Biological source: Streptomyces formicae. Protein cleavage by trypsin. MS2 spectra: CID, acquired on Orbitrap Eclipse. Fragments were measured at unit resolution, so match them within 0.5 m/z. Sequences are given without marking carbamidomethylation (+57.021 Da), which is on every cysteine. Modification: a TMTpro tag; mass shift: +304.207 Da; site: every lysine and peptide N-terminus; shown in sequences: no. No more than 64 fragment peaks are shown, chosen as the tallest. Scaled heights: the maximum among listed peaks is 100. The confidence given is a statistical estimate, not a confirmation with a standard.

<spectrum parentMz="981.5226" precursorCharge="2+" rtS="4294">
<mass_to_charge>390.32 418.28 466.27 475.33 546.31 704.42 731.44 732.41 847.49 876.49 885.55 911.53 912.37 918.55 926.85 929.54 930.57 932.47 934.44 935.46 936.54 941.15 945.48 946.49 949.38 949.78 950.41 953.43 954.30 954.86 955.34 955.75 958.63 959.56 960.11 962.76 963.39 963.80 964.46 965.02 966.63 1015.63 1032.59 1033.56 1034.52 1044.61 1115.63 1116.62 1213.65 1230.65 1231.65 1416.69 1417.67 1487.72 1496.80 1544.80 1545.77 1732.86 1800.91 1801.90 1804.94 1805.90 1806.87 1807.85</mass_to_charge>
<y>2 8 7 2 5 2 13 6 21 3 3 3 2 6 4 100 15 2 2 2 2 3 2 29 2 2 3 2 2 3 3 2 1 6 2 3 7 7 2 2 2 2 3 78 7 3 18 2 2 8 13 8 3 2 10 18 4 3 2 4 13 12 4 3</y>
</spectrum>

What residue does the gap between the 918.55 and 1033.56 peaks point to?
A residue mass of 115.03, that of aspartate (D), matches the observed gap of 115.01.

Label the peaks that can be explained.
{"466.27": "y4", "731.44": "y7", "929.54": "y9", "1044.61": "y10", "1115.63": "y11", "1230.65": "y12", "1416.69": "y13", "1487.72": "y14", "1544.80": "y15", "418.28": "b1", "475.33": "b2", "546.31": "b3", "847.49": "b5", "918.55": "b6", "1033.56": "b7", "1231.65": "b9", "1496.80": "b12", "911.53": "y9-H2O", "1015.63": "b7-H2O", "390.32": "a1", "704.42": "a4", "912.37": "y9-H2O isotope", "930.57": "y9 isotope", "1034.52": "b7 isotope", "1116.62": "y11 isotope", "1417.67": "y13 isotope", "1545.77": "y15 isotope"}

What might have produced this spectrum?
{"IGAWDADPTPPAPPPR": "99%"}

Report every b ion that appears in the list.
b1, b2, b3, b5, b6, b7, b9 and b12.

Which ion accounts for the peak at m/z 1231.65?
m/z 1231.65, ion b9, the first 9 residues (IGAWDADPT), charge 1+.

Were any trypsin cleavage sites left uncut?
There are none.